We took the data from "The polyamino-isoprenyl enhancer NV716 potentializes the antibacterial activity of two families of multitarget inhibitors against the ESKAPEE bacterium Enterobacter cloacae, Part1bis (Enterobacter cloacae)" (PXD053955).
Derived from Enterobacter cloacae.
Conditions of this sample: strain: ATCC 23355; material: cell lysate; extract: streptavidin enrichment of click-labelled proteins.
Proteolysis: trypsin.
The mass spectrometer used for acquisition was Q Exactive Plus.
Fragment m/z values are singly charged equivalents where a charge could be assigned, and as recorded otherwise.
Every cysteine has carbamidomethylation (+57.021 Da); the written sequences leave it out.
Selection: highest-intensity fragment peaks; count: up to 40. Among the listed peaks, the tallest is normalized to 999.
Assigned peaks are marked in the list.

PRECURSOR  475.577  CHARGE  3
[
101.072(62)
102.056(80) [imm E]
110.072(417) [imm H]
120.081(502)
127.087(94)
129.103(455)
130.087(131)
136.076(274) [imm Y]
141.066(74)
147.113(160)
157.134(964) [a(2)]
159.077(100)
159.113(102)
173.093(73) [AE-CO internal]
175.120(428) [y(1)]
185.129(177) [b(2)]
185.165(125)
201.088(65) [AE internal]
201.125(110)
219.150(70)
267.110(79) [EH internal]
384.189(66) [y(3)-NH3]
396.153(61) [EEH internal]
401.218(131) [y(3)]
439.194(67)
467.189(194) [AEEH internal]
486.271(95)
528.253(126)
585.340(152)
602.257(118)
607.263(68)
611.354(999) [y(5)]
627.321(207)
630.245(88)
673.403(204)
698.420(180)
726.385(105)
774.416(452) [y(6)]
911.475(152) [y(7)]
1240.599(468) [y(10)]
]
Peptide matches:
  AIAEEHYPLPER (confidence 99%)
Modifications: none
Elemental formula: C64H97N17O20
Matched intensity: 60%
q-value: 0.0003
Stretches of unproven order: A1-I2, A3-E5, P8-L9, P10-E11